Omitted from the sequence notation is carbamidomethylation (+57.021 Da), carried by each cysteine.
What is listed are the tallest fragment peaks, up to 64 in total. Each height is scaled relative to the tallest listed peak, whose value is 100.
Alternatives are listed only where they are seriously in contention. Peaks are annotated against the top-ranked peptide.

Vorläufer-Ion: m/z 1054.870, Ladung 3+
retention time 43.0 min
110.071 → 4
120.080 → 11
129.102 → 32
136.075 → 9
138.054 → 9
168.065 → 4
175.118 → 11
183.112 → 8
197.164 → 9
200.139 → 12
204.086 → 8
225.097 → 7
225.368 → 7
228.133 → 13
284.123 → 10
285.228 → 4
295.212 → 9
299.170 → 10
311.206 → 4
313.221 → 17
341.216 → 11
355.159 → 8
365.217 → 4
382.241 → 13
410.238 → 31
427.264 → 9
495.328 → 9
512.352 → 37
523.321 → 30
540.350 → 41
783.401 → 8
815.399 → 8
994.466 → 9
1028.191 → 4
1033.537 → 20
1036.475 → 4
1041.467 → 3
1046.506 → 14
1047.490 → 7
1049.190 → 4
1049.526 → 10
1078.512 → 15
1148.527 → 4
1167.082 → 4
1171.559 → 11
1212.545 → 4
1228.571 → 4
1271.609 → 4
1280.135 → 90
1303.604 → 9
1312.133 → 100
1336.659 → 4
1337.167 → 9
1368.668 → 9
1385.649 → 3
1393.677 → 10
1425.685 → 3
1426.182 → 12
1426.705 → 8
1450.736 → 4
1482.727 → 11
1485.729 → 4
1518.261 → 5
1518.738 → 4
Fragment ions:
| m/z | ion |
|---|---|
| 175.118 | y1 +R |
| 815.399 | y12++ |
| 1078.512 | y16++ |
| 1312.133 | y20++ |
| 1368.668 | y21++ +I |
| 1425.685 | y22++ +N |
| 200.139 | b2 +KA |
| 313.221 | b3 +L |
| 427.264 | b4 +N |
| 540.350 | b5 +I |
| 783.401 | y12-CH4SO++ |
| 1046.506 | y16-CH4SO++ |
| 1280.135 | y20-CH4SO++ |
| 1303.604 | y20-NH3++ |
| 183.112 | b2-NH3 |
| 295.212 | b3-H2O |
| 410.238 | b4-NH3 |
| 523.321 | b5-NH3 |
| 1485.729 | b24-H2O++ |
| 285.228 | a3 |
| 512.352 | a5 |
| 1033.537 | prec-CH4SO+++ |
| 1049.190 | prec-NH3+++ |
| 228.133 | int LN |
| 299.170 | int ALN |
| 341.216 | int LNI |
| 355.159 | int PEQ |
| 120.080 | imm(F) |
| 136.075 | imm(Y) |
| 1049.526 | prec-NH3+++ 13C |
Peptide: KALNIPEQLPQWDM[Oxidation]CNFLVNLQYRR, 90%
Modifications: oxidation on M14
Monoisotopic mass: 3161.5903 Da
Bonds covered: 7 of 24
Measured neutral mass: 3161.588 Da

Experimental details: Source species: Homo sapiens. Sample details: material: urine; clinical group: healthy; extract: protein fraction (ultrafiltration retentate, digested); fraction: fraction 7-9; method: LC-MS/MS, Q Exactive. Dissociation method: HCD.